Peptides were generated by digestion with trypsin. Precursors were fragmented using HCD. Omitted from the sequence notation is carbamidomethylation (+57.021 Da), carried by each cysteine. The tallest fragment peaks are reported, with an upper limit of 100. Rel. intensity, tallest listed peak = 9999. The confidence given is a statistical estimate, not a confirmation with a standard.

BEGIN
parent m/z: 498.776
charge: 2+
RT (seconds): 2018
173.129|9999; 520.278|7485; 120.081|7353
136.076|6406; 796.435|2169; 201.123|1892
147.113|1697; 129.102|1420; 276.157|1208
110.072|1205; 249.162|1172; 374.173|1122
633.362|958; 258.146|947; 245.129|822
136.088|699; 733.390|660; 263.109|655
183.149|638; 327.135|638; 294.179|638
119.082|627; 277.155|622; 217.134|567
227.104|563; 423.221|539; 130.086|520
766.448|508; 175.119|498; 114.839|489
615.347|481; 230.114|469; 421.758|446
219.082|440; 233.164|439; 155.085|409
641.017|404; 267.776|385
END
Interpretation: SLYLPFEK
ID confidence: almost certain
Other contenders: none
Modifications: none
Monoisotopic mass: 995.5328 Da
Cleavages seen: 6 of 7
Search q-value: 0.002
Observed mass: 995.537 Da
Cleavage: one end was not made by the enzyme
Residues whose order the peaks leave open: S1-L2
Fragment matches: 120.081 immonium F | 129.102 y(1)-H2O | 130.086 y(1)-NH3 | 136.076 immonium Y | 147.113 y(1) | 173.129 a(2) | 201.123 b(2) | 217.134 internal PF-CO | 245.129 internal PF | 249.162 internal LY-CO | 258.146 y(2)-H2O | 276.157 y(2) | 277.155 internal LY | 374.173 internal PFE | 423.221 y(3) | 520.278 y(4) | 615.347 y(5)-H2O | 633.362 y(5) | 796.435 y(6)